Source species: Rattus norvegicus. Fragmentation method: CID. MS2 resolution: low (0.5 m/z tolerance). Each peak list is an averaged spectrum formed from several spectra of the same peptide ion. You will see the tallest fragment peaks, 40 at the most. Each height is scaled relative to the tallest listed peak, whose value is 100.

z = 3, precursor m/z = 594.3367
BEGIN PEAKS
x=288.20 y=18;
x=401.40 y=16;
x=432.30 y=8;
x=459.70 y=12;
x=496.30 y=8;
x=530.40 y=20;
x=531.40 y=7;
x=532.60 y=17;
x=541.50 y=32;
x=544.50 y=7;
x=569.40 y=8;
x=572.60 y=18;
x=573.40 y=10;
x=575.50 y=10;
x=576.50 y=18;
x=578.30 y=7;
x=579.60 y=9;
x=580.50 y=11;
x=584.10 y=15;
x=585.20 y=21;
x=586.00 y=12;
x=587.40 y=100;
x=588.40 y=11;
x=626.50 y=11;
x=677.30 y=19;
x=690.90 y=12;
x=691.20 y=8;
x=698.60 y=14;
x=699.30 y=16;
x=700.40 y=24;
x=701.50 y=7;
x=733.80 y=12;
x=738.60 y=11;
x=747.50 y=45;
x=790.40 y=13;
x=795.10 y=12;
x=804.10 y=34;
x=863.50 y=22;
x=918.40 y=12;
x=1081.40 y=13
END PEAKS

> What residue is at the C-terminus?
Arginine (R)

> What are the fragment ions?
288.20 (y2); 401.40 (y3); 530.40 (y4); 587.40 (y5); 700.40 (y6); 863.50 (y7); 432.30 (y7(2+)); 496.30 (y8(2+)); 578.30 (b5); 677.30 (b6); 790.40 (b7); 918.40 (b8); 459.70 (b8(2+)); 1081.40 (b9); 541.50 (b9(2+)); 626.50 (b11(2+)); 690.90 (b12(2+)); 747.50 (b13(2+)); 804.10 (b14(2+)); 569.40 (y5-18); 738.60 (b13-18(2+)); 795.10 (b14-18(2+)); 531.40 (y4 isotope); 588.40 (y5 isotope); 701.50 (y6 isotope)

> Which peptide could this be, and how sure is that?
KYNATVIQYIGELLR
Conf.: high

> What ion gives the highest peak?
The ion y5 accounts for m/z 587.40: the last 5 residues (GELLR), charge 1+.